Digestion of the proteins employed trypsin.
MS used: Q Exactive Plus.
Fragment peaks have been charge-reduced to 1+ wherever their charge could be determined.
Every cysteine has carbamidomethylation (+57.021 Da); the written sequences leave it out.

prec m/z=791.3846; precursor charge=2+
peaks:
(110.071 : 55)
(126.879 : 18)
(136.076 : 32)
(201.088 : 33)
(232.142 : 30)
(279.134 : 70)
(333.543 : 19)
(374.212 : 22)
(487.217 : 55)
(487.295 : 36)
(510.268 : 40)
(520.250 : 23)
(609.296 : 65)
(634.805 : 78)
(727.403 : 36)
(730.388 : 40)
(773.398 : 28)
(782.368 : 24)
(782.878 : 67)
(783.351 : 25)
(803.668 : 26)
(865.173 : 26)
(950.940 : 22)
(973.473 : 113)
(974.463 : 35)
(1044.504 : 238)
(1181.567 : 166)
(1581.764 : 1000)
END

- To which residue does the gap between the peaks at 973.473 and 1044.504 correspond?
  The match is alanine (A): gap 71.031, residue mass 71.037.

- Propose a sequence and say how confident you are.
  - AELSHANEQDLAAGR [99%]

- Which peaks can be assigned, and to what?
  {"y2 +GR": 232.142, "y4 +AA": 374.212, "y5 +L": 487.295, "y7 +QD": 730.388, "y9 +NE": 973.473, "y10 +A": 1044.504, "y11 +H": 1181.567, "y12 2+ +S": 634.805, "b2 +AE": 201.088, "b6": 609.296, "b5-H2O": 520.250, "precursor-NH3 2+": 782.878, "precursor": 1581.764, "imm(H)": 110.071}